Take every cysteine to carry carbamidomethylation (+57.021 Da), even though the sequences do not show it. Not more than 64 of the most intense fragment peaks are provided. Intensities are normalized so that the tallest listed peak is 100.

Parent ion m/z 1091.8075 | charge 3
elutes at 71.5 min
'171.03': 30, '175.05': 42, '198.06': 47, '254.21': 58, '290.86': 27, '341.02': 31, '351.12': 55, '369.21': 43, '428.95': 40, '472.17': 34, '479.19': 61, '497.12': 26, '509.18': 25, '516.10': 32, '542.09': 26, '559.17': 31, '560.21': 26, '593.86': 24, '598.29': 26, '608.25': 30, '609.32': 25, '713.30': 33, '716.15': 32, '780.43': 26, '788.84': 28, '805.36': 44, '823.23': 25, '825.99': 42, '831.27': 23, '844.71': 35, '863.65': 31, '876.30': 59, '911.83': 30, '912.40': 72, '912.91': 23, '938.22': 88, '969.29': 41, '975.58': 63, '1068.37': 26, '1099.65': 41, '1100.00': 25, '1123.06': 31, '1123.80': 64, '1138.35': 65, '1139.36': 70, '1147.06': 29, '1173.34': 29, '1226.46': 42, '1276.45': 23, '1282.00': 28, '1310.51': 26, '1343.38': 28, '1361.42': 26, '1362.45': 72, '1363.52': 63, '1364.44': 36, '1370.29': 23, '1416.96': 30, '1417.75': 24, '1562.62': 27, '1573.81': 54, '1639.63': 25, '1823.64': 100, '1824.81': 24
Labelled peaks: 175.05 is y1 +R, 805.36 is y6, 975.58 is y8 +AV, 1138.35 is y9 +Y, 1362.45 is y11 +SH, 1562.62 is y13 +TV, 863.65 is y14++ +Y, 912.40 is y15++ +P, 608.25 is y15+++, 969.29 is y16++ +D, 1123.06 is y18++ +CF, 1282.00 is y21++ +DDS, 1068.37 is b19++, 497.12 is b5-NH3, 1363.52 is y11 M+1
Leading candidate: QGLSQPTDDSCFDPYTVSHYAVGEEWER (probable)
PTMs: only the fixed ones
Chemical formula: C142H201N37O51S
Mass error: +0.4 ppm
Intensity explained: 27%
Cleavages seen: 11 of 27
Neutral mass: 3272.401 Da
Cleavage: one end was not made by the enzyme
Order taken from the database: Q1-T7, D8-S10, C11-F12, T16-V17, S18-H19, A21-V22, G23-E27

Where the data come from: Enzyme: trypsin. Fragmentation type: HCD. Fragment m/z values are accurate only to about 0.5.